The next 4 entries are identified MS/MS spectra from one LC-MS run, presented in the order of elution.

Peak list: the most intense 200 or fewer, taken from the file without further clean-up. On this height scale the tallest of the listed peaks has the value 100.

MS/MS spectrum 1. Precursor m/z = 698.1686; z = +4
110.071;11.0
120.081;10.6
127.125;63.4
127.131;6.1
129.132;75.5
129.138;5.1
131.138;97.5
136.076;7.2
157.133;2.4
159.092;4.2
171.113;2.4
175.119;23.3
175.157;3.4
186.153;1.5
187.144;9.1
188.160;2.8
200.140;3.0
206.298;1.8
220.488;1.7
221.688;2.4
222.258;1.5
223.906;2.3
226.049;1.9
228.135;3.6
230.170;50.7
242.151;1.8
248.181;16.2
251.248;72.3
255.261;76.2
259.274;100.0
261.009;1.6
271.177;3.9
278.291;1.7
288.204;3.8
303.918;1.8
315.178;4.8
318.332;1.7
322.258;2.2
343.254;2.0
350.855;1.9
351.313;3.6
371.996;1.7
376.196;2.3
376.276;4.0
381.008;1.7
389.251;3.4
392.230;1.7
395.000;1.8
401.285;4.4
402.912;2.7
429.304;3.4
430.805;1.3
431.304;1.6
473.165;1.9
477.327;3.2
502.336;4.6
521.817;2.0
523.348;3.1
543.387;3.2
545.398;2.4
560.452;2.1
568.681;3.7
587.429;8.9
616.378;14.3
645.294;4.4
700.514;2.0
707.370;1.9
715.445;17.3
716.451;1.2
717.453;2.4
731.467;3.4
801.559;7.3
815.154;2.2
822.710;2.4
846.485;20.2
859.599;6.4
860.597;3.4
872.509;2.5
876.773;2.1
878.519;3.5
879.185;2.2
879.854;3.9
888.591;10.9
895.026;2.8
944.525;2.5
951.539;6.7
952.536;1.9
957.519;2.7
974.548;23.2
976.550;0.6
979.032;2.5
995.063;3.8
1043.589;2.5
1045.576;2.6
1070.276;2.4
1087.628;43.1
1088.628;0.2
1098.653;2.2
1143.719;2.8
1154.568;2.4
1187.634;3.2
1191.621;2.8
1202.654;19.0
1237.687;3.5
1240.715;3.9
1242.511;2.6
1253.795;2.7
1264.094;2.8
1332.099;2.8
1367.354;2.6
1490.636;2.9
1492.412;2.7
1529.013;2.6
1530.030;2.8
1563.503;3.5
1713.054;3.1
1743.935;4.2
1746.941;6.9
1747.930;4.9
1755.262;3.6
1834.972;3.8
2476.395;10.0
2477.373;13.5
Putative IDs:
#1 (+229.16)-K(+229.16)LTSPTGSK(+229.16)DLQMVNITLR: 99%
PTMs: a TMT 6/10/11-plex tag on the N-terminus, a TMT 6/10/11-plex tag on K1 and a TMT 6/10/11-plex tag on K9
Chemical formula: C114[13C]12H220N29[15N]3O35S
Monoisotopic mass: 2788.6453 Da
Precursor error: -0.0 ppm
Share of listed intensity explained: 49%
Bonds covered: 15 of 18
Protein match: Prohibitin (MGAL_10B003470, A0A8B6BJW5)
Order not shown by the fragments: P5-G7, S8-K9
Peak assignments: 175.119 y1, 288.204 y2, 389.251 y3, 502.336 y4, 616.378 y5, 715.445 y6, 846.485 y7, 974.548 y8, 1087.628 y9, 1202.654 y10, 951.539 y15++, 995.063 y16++, 1045.576 y17++, 587.429 b1, 700.514 b2, 801.559 b3, 401.285 b3++, 888.591 b4, 1143.719 b7, 872.509 b18+++, 271.177 y2-NH3, 957.519 y8-NH3, 860.597 a4, 230.170 intact tag, 127.125 reporter ion, 127.131 reporter ion, 129.132 reporter ion, 129.138 reporter ion, 131.138 reporter ion, 716.451 y6 iso1, 1088.628 y9 iso1

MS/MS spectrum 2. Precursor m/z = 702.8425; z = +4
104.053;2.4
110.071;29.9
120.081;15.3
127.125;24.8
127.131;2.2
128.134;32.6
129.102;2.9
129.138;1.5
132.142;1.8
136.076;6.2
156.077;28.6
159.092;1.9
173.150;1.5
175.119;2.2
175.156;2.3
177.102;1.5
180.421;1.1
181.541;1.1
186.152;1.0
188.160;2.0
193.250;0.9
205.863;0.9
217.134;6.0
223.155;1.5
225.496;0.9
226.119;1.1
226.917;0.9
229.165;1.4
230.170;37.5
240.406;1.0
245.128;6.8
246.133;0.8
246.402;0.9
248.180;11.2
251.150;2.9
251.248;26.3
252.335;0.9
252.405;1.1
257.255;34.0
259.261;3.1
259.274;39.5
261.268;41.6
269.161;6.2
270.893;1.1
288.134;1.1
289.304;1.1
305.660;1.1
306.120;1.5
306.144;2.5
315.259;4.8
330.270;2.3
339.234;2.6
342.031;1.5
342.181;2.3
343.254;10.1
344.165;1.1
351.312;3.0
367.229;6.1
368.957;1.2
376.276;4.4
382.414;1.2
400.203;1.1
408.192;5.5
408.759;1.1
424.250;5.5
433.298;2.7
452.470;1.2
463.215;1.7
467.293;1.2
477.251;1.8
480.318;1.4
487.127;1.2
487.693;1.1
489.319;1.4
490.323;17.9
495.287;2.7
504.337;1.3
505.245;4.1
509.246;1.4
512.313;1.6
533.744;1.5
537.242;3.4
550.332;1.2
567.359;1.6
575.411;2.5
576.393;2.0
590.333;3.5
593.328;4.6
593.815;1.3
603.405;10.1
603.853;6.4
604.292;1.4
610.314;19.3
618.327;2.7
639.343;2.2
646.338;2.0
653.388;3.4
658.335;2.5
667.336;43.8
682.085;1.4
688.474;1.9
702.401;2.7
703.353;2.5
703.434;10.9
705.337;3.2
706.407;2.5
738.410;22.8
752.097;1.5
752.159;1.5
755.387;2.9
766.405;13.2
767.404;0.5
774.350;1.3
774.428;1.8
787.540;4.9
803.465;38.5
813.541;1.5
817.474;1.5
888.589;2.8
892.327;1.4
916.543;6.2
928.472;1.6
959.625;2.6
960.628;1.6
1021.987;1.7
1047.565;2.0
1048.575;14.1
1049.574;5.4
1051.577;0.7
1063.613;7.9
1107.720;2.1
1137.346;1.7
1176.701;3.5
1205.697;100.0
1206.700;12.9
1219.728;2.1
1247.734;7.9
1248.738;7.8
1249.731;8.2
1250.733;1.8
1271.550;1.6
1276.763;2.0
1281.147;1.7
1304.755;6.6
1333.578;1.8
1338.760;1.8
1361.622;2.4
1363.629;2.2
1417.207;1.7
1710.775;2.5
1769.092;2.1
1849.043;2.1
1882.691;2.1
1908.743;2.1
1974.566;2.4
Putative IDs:
#1 (+229.16)-HGADGVPPFYIHTM(+15.99)STFTGFMLH: 85%
PTMs: a TMT 6/10/11-plex tag on the N-terminus and oxidation on M14
Chemical formula: C127[13C]4H187N30[15N]O34S2
Monoisotopic mass: 2807.3403 Da
Precursor error: +0.2 ppm
Share of listed intensity explained: 36%
Bonds covered: 11 of 22
Order not shown by the fragments: P7-F17, G19-F20
Peak assignments: 156.077 y1, 269.161 y2, 400.203 y3, 604.292 y5, 705.337 y6, 1021.987 y17++, 367.229 b1, 424.250 b2, 495.287 b3, 610.314 b4, 305.660 b4++, 667.336 b5, 766.405 b6, 251.150 y2-H2O, 344.165 y6-H2O++, 1361.622 y12-CH4SO, 339.234 a1, 467.293 a3, 639.343 a5, 738.410 a6, 288.134 internal-FTG-H2O, 306.144 internal-FTG, 342.181 internal-PPF, 408.192 internal-PFY, 505.245 internal-PPFY, 618.327 internal-PPFYI, 658.335 internal-PFYIH, 755.387 internal-PPFYIH, 104.053 Imm-M, 110.071 Imm-H, 120.081 Imm-F, 136.076 Imm-Y, 230.170 intact tag, 127.125 reporter ion, 127.131 reporter ion, 128.134 reporter ion, 129.138 reporter ion, 767.404 b6 iso1

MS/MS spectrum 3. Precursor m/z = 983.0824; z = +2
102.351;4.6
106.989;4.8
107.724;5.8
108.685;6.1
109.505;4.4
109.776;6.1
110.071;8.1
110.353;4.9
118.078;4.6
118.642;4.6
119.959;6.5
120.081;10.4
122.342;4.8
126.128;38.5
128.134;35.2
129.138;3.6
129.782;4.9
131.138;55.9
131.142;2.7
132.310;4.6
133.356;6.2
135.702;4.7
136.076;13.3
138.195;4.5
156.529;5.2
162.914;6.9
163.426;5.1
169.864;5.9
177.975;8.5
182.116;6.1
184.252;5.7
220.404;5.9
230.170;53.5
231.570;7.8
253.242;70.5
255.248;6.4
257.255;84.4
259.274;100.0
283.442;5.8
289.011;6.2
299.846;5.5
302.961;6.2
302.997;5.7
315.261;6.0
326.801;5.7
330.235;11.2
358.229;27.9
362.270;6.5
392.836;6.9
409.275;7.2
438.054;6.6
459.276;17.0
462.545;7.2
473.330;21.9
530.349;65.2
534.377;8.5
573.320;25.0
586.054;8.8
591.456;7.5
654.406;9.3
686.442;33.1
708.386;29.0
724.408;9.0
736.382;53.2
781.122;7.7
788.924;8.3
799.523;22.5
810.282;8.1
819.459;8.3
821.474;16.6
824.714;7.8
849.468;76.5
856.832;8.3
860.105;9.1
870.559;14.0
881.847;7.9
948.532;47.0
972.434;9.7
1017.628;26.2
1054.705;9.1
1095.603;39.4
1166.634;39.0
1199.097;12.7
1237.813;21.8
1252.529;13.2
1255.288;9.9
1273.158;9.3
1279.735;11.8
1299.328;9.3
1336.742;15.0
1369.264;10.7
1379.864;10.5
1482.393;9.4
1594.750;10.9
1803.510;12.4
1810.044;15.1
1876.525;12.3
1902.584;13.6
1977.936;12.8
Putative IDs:
#1 (+229.16)-QTNYLVFAIGVGPK(+229.16): 99%
PTMs: a TMT 6/10/11-plex tag on the N-terminus and a TMT 6/10/11-plex tag on K14
Chemical formula: C87[13C]8H151N19[15N]2O23
Monoisotopic mass: 1964.1501 Da
Precursor error: +0.1 ppm
Share of listed intensity explained: 50%
Bonds covered: 12 of 13
Order not shown by the fragments: P13-K14
Peak assignments: 473.330 y2, 530.349 y3, 686.442 y5, 799.523 y6, 870.559 y7, 1017.628 y8, 358.229 b1, 459.276 b2, 573.320 b3, 736.382 b4, 849.468 b5, 948.532 b6, 1095.603 b7, 1166.634 b8, 1279.735 b9, 1336.742 b10, 330.235 a1, 708.386 a4, 821.474 a5, 120.081 Imm-F, 136.076 Imm-Y, 230.170 intact tag, 126.128 reporter ion, 128.134 reporter ion, 129.138 reporter ion, 131.138 reporter ion, 131.142 reporter ion

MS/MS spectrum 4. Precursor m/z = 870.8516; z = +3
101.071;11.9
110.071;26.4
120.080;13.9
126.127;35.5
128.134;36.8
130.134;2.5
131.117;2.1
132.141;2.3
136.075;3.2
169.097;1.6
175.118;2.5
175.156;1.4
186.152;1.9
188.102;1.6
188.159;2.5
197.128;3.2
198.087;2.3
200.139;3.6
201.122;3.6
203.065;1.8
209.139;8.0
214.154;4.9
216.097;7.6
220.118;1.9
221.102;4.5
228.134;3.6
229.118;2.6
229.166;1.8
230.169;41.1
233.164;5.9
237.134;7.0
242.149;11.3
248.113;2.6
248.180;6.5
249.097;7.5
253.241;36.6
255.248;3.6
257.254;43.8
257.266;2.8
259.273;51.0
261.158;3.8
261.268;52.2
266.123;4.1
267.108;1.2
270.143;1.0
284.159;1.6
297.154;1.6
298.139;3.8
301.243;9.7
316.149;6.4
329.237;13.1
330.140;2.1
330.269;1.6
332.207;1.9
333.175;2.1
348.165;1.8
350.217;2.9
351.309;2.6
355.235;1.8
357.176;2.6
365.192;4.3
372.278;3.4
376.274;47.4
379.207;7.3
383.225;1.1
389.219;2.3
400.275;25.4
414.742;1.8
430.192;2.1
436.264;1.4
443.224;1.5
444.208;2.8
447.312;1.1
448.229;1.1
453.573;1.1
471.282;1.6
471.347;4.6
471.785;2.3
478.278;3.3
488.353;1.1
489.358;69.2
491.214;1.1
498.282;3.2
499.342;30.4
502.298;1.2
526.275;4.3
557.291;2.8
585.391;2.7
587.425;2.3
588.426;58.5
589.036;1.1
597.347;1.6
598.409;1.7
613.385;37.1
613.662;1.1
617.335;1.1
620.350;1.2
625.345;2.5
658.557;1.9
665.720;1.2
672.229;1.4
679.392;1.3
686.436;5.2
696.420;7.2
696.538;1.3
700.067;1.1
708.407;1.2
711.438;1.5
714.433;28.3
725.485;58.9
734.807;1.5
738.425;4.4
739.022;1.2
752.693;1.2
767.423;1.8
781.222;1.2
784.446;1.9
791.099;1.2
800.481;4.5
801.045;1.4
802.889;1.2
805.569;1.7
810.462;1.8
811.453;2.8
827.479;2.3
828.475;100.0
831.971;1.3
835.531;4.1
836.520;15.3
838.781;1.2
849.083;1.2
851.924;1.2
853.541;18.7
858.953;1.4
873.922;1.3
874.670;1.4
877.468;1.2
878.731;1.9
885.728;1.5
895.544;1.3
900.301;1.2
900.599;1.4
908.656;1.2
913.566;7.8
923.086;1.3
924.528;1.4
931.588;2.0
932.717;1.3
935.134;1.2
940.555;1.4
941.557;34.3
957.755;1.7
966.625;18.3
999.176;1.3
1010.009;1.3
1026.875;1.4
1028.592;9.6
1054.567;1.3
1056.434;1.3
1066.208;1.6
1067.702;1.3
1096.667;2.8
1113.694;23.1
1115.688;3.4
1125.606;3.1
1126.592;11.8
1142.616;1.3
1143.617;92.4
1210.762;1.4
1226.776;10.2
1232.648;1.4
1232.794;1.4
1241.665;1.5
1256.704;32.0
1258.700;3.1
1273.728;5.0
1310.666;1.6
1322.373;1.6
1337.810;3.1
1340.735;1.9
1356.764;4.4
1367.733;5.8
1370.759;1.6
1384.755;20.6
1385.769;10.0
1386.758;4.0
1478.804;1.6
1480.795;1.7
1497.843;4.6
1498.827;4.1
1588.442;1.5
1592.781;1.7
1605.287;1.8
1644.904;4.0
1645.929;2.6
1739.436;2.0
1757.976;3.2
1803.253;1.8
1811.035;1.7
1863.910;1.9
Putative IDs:
#1 (+229.16)-VAVNTNISDLQIFLQHVIK(+229.16): 99%
PTMs: a TMT 6/10/11-plex tag on the N-terminus and a TMT 6/10/11-plex tag on K19
Chemical formula: C114[13C]8H202N28[15N]2O32
Monoisotopic mass: 2609.5311 Da
Precursor error: +0.7 ppm
Share of listed intensity explained: 73%
Bonds covered: 18 of 18
Protein match: Coatomer subunit beta (MGAL_10B014351, A0A8B6F1F4)
Order not shown by the fragments: none
Peak assignments: 376.274 y1, 489.358 y2, 588.426 y3, 725.485 y4, 853.541 y5, 966.625 y6, 1113.694 y7, 1226.776 y8, 329.237 b1, 400.275 b2, 499.342 b3, 613.385 b4, 714.433 b5, 828.475 b6, 941.557 b7, 1028.592 b8, 1143.617 b9, 1256.704 b10, 1384.755 b11, 1497.843 b12, 1644.904 b13, 836.520 y5-NH3, 1096.667 y7-NH3, 1337.810 y9-NH3, 696.420 b5-H2O, 810.462 b6-H2O, 811.453 b6-NH3, 924.528 b7-NH3, 1125.606 b9-H2O, 1126.592 b9-NH3, 1367.733 b11-NH3, 301.243 a1, 372.278 a2, 471.347 a3, 585.391 a4, 686.436 a5, 800.481 a6, 913.566 a7, 1356.764 a11, 188.102 internal-NT-CO, 198.087 internal-NT-H2O, 200.139 internal-NI-CO, 201.122 internal-IS, 203.065 internal-SD, 209.139 internal-HV-CO, 214.154 internal-LQ-CO, 216.097 internal-NT, 228.134 internal-NI, 229.118 internal-DL, 233.164 internal-IF-CO, 237.134 internal-HV, 242.149 internal-LQ, 261.158 internal-IF, 266.123 internal-QH, 298.139 internal-ISD-H2O, 316.149 internal-ISD, 330.140 internal-NTN, 350.217 internal-HVI, 355.235 internal-LQI, 357.176 internal-DLQ, 365.192 internal-QHV, 379.207 internal-LQH, 389.219 internal-QIF, 430.192 internal-NISD, 443.224 internal-NTNI, 444.208 internal-SDLQ, 478.278 internal-LQHV, 502.298 internal-LQIF, 526.275 internal-FLQH, 101.071 Imm-Q, 110.071 Imm-H, 120.080 Imm-F, 230.169 intact tag, 126.127 reporter ion, 128.134 reporter ion, 130.134 reporter ion, 1385.769 b11 iso1

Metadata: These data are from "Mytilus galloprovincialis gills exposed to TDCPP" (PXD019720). Species: Mytilus galloprovincialis. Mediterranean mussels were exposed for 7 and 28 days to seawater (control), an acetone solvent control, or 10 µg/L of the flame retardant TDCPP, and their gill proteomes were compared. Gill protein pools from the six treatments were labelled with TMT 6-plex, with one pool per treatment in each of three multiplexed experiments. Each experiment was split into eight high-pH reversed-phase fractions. Sample details: run type: fraction series; material: gills; mixed conditions: control, solvent control (acetone) and TDCPP 10 µg/L at 7 and 28 days; extract: high pH reversed-phase peptide fraction; fraction: fraction 8. The proteins underwent trypsin digestion. The data come from LTQ Orbitrap Elite.